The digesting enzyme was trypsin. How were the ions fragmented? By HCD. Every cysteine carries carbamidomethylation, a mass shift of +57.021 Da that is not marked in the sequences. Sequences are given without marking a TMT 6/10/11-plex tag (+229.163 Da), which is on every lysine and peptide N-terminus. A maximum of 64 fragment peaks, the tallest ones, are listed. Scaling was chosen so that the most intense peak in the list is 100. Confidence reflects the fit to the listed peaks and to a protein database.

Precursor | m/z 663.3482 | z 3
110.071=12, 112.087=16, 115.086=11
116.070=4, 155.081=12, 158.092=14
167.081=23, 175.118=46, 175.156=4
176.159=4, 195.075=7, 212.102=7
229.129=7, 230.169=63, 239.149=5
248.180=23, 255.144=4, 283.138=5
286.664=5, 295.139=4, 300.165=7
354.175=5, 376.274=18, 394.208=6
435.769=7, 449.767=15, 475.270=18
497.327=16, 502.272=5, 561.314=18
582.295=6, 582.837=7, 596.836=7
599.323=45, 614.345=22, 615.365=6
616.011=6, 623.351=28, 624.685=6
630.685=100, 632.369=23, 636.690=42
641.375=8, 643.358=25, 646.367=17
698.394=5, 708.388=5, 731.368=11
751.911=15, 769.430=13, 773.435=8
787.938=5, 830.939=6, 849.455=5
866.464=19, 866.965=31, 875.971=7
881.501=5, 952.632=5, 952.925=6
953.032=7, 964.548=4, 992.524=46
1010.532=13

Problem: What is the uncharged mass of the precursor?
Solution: Multiplying (m/z − 1.00728) by 3 gives a neutral mass of 1987.023 Da.

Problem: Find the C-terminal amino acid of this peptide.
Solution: Arginine, i.e. R.

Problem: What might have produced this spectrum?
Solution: SGTPAVRPGS(+79.97)AVPGGAAAR (0.99)

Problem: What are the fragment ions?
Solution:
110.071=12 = n/a, 112.087=16 = imm(R-NH3), 115.086=11 = n/a
116.070=4 = n/a, 155.081=12 = internal-PG, 158.092=14 = y1-NH3
167.081=23 = n/a, 175.118=46 = y1, 175.156=4 = n/a
176.159=4 = n/a, 195.075=7 = n/a, 212.102=7 = internal-PGG
229.129=7 = y2-NH3, 230.169=63 = whole tag, 239.149=5 = n/a
248.180=23 = n/a, 255.144=4 = n/a, 283.138=5 = internal-PGGA
286.664=5 = n/a, 295.139=4 = n/a, 300.165=7 = y7++
354.175=5 = internal-PGGAA, 376.274=18 = n/a, 394.208=6 = n/a
435.769=7 = n/a, 449.767=15 = b7++, 475.270=18 = b3
497.327=16 = n/a, 502.272=5 = y6, 561.314=18 = b10-H3PO4++
582.295=6 = y7-NH3, 582.837=7 = n/a, 596.836=7 = b11-H3PO4++
599.323=45 = y7, 614.345=22 = n/a, 615.365=6 = a5
616.011=6 = n/a, 623.351=28 = n/a, 624.685=6 = n/a
630.685=100 = precursor-H3PO4+++, 632.369=23 = n/a, 636.690=42 = n/a
641.375=8 = n/a, 643.358=25 = b5, 646.367=17 = b12-H3PO4++
698.394=5 = y8, 708.388=5 = y16-H3PO4++, 731.368=11 = n/a
751.911=15 = b15-H3PO4++, 769.430=13 = y9, 773.435=8 = n/a
787.938=5 = n/a, 830.939=6 = n/a, 849.455=5 = n/a
866.464=19 = n/a, 866.965=31 = n/a, 875.971=7 = n/a
881.501=5 = b7-NH3, 952.632=5 = n/a, 952.925=6 = n/a
953.032=7 = n/a, 964.548=4 = n/a, 992.524=46 = y12-H3PO4
1010.532=13 = n/a

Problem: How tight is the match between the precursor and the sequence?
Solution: Since the calculated m/z is 663.3474, the error works out to +1.2 ppm.